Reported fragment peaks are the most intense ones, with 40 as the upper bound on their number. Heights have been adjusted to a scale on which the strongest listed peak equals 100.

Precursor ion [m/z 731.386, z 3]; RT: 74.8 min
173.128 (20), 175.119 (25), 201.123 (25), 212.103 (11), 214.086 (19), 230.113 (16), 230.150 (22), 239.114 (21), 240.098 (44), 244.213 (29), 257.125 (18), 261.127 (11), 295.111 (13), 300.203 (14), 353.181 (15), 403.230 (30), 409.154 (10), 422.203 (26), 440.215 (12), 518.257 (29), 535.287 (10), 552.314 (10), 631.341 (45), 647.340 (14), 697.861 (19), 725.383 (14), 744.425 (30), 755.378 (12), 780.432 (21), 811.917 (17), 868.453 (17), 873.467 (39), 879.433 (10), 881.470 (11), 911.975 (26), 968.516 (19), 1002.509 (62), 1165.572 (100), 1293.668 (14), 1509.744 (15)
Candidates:
  QQLSLLDTKYEEILDVER (confident, 99%)
Elemental formula: C96H158N24O34 | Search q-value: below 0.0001 | Source protein: Axoneme associated protein (EHI_117850, C4LYW9) | Species: Entamoeba histolytica | Precursor neutral mass: 2191.136 Da | Order not fixed by the main ion series: V16-E17
Matched peaks: y1 at 175.119, y3 at 403.230, y4 at 518.257, y5 at 631.341, y6 at 744.425, y7 at 873.467, y8 at 1002.509, y9 at 1165.572, y10 at 1293.668, y10^2 at 647.340, y11^2 at 697.861, y12 at 1509.744, y12^2 at 755.378, y13^2 at 811.917, y14^2 at 868.453, y15^2 at 911.975, y16^2 at 968.516, b2 at 257.125, b2-H2O at 239.114, b2-NH3 at 240.098, b3-NH3 at 353.181, b4-NH3 at 440.215, b5-H2O at 552.314, b7-H2O at 780.432, b8-H2O at 881.470, p-H2O^3 at 725.383, internal LS-CO at 173.128, internal LS at 201.123, internal TK at 230.150

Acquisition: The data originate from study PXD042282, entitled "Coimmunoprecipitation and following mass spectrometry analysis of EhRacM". The sample was taken from Entamoeba histolytica HM-1:IMSS. Sample conditions: strain: HM-1:IMSS; material: trophozoites; genotype: empty vector (pEhEx-HA mock); treatment: DSP crosslinking; medium: BIS medium; extract: anti-HA co-immunoprecipitation eluate. The proteins had been digested by trypsin. Recorded on Orbitrap Fusion Lumos.